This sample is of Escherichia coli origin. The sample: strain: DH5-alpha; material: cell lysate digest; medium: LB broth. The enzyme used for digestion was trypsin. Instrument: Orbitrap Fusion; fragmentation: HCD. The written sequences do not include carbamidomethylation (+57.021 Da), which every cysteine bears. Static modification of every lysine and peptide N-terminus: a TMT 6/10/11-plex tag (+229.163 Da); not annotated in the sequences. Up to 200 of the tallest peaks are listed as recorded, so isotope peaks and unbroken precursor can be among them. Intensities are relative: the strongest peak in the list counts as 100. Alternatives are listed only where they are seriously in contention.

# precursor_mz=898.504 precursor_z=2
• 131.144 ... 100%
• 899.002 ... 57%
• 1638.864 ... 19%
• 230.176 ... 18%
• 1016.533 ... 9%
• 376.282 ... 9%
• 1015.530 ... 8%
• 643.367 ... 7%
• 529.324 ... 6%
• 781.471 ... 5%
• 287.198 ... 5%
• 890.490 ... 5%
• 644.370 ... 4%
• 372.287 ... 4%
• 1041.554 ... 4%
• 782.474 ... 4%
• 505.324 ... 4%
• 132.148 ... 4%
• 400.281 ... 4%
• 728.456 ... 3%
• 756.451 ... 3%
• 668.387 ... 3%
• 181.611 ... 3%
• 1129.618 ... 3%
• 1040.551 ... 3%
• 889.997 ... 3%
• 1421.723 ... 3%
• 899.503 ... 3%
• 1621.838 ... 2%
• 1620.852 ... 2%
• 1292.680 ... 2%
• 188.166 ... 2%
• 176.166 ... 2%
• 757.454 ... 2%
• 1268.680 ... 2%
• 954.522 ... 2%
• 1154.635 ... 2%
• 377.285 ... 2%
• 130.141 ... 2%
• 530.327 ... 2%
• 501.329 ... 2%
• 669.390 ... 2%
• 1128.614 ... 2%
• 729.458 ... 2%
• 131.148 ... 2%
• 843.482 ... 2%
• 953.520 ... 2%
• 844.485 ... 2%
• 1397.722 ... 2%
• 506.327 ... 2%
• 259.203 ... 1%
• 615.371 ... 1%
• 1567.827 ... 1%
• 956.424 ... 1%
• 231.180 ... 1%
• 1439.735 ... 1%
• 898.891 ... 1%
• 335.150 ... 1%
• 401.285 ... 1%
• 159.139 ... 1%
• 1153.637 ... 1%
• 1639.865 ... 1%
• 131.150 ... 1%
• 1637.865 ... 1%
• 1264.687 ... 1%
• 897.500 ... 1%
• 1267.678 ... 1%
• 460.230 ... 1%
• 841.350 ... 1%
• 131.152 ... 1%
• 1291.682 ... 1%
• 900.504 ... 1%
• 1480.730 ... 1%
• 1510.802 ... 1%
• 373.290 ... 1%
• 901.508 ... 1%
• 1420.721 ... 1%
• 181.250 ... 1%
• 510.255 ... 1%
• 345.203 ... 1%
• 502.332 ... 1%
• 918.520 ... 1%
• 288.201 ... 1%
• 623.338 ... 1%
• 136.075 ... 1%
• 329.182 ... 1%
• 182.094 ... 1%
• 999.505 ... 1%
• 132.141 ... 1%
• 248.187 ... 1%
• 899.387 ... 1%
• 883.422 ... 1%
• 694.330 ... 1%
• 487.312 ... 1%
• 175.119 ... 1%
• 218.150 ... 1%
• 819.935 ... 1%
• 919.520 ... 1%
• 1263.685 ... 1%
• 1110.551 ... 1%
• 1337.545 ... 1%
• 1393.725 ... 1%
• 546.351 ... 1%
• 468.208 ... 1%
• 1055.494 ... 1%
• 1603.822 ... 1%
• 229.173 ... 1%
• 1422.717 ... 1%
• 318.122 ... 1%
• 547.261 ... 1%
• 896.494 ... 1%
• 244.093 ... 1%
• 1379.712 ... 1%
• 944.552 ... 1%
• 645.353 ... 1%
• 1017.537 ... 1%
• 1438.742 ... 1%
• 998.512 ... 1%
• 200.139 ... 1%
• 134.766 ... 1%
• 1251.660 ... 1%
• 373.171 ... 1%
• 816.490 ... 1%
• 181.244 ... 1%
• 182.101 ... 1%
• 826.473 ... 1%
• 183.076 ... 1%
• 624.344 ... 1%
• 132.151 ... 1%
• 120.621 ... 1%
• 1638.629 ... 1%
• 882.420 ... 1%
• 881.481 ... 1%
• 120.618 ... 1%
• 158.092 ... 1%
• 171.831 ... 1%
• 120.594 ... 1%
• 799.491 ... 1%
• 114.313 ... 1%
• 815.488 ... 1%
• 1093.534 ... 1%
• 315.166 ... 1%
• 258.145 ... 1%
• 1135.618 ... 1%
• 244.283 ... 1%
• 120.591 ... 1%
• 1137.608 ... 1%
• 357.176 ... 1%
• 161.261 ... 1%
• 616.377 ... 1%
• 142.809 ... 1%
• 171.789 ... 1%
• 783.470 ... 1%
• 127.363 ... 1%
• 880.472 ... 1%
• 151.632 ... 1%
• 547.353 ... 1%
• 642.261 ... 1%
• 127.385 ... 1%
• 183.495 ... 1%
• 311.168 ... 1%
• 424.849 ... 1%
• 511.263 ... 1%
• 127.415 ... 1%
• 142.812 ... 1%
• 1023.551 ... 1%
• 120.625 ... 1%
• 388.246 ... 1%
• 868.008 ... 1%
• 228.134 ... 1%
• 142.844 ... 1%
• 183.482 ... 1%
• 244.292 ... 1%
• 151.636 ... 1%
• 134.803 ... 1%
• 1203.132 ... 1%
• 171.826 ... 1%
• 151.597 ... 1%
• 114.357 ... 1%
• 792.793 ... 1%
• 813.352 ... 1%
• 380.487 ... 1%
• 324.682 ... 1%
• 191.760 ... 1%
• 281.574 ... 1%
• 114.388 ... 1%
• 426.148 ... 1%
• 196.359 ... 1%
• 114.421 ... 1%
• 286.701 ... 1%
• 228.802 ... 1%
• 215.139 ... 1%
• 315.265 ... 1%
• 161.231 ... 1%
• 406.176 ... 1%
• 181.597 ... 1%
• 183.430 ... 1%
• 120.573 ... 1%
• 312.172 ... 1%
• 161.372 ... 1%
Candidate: GLENLSGDLYEK [near certain]
PTMs: only the fixed ones
Chemical formula: C74[13C]8H132N16[15N]2O26
Monoisotopic mass: 1794.9769 Da
Intensity explained: 54%
Backbone bonds with an ion: 11 of 11
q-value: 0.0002
Source protein: Aminopeptidase N (pepN, P04825)
Residues the ladder does not order: none
Assignments:
* 130.141 = reporter
* 131.144 = reporter
* 131.148 = reporter
* 131.150 = reporter
* 131.152 = reporter
* 136.075 = immonium Y
* 258.145 = int(LSG)
* 259.203 = a1
* 287.198 = b1
* 288.201 = b1 iso1
* 315.166 = int(NLS)
* 357.176 = int(LEN)
* 372.287 = a2
* 373.171 = int(LSGD)
* 373.290 = a2 iso1
* 376.282 = y1
* 377.285 = y1 iso1
* 400.281 = b2
* 401.285 = b2 iso1
* 487.312 = y2-H2O
* 501.329 = a3
* 502.332 = a3 iso1
* 505.324 = y2
* 506.327 = y2 iso1
* 529.324 = b3
* 530.327 = b3 iso1
* 615.371 = a4
* 616.377 = a4 iso1
* 643.367 = b4
* 644.370 = b4 iso1
* 668.387 = y3
* 669.390 = y3 iso1
* 728.456 = a5
* 729.458 = a5 iso1
* 756.451 = b5
* 757.454 = b5 iso1
* 781.471 = y4
* 782.474 = y4 iso1
* 783.470 = y4 iso2
* 815.488 = a6
* 843.482 = b6
* 844.485 = b6 iso1
* 889.997 = precursor-NH3++
* 896.494 = y5
* 953.520 = y6
* 998.512 = b8-NH3
* 1015.530 = b8
* 1016.533 = b8 iso1
* 1017.537 = b8 iso2
* 1040.551 = y7
* 1128.614 = b9
* 1135.618 = y8-H2O
* 1153.637 = y8
* 1263.685 = a10
* 1267.678 = y9
* 1291.682 = b10
* 1379.712 = y10-NH3
* 1420.721 = b11